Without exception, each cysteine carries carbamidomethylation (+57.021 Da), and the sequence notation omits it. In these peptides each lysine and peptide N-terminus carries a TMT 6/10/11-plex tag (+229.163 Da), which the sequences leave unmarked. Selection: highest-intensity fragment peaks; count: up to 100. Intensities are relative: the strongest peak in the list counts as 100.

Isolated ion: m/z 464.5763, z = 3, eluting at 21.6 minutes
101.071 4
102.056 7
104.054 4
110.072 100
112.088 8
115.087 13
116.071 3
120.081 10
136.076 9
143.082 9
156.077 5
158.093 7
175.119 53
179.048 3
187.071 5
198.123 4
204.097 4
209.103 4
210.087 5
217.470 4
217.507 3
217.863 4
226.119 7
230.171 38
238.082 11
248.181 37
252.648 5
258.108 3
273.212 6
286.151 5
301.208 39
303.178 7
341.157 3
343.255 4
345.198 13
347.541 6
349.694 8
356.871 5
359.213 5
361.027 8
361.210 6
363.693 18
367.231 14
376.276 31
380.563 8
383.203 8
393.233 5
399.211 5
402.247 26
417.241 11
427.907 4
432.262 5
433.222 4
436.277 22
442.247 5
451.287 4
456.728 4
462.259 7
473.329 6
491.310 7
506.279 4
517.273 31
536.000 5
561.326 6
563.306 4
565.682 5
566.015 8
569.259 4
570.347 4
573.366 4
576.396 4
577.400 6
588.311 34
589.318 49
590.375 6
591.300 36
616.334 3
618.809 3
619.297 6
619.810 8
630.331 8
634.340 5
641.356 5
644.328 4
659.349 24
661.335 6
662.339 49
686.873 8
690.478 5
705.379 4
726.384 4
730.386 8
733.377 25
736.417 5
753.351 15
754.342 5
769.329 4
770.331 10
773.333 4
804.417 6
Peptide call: MTEAAAADVQR [very strong]
Molecular formula: C54[13C]4H99N16[15N]O20S
Calculated mass: 1390.7078 Da
Mass error: -0.5 ppm
Matched intensity: 37%
Bond coverage: 10 of 10
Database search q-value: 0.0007
Neutral mass: 1390.707 Da
Order taken from the database: none
Interpreted peaks:
immonium Q 101.071
immonium E 102.056
immonium M 104.054
immonium R-NH3 112.088
y1-NH3 158.093
y1 175.119
whole tag 230.171
AAD internal 258.108
y2-NH3 286.151
y2 303.178
b1 361.210
y3 402.247
y9-H2O++ 456.728
b2 462.259
y4 517.273
a3 563.306
y5 588.311
b3 591.300
a4 634.340
b4-H2O 644.328
y6 659.349
b4 662.339
a5 705.379
y7 730.386
b5 733.377
b6 804.417

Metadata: The sample was taken from Rattus norvegicus. Recorded for this sample: material: adenohypophysis; multiplexed conditions: negative control and GnRH (gonadorelin) treated. Protein cleavage by trypsin. The spectra come from Q Exactive HF, and fragmentation was by HCD.